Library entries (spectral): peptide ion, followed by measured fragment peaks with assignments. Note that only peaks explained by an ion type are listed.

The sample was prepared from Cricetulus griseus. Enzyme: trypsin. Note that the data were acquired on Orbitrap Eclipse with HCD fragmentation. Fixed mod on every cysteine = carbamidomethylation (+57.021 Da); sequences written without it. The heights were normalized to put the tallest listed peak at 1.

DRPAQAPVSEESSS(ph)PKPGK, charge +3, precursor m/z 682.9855
204.13 (0.058) y2; 217.08 (0.114) int SE; 226.15 (0.139) int PK; 255.11 (0.073) b2-NH3; 272.13 (0.117) b2
284.64 (0.098) b5++; 301.19 (0.708) y3; 320.16 (0.152) b6++; 346.12 (0.076) int SEE; 368.69 (0.448) b7++
418.22 (0.115) b8++; 434.20 (0.080) y8++; 461.74 (0.125) b9++; 517.25 (0.058) b10-H2O++; 517.74 (0.066) b10-NH3++
526.34 (0.247) y5; 568.28 (0.315) b5; 590.78 (0.094) b11++; 595.36 (0.078) y6-H3PO4; 606.76 (0.070) y11++
639.32 (1.000) b6; 650.32 (0.144) p-H3PO4+++; 677.31 (0.105) p-NH3+++; 693.33 (0.075) y6; 704.82 (0.070) y13++
769.43 (0.062) y8-H3PO4; 780.36 (0.103) y7; 835.44 (0.482) b8; 867.39 (0.199) y8; 922.46 (0.179) b9
978.43 (0.057) y9-H2O; 996.43 (0.117) y9; 1051.50 (0.178) b10; 1114.53 (0.094) y11-H3PO4; 1125.46 (0.057) y10
1180.55 (0.088) b11; 1194.48 (0.061) y11-H2O; 1267.57 (0.059) b12; 1311.56 (0.060) y12
Confidence: fairly high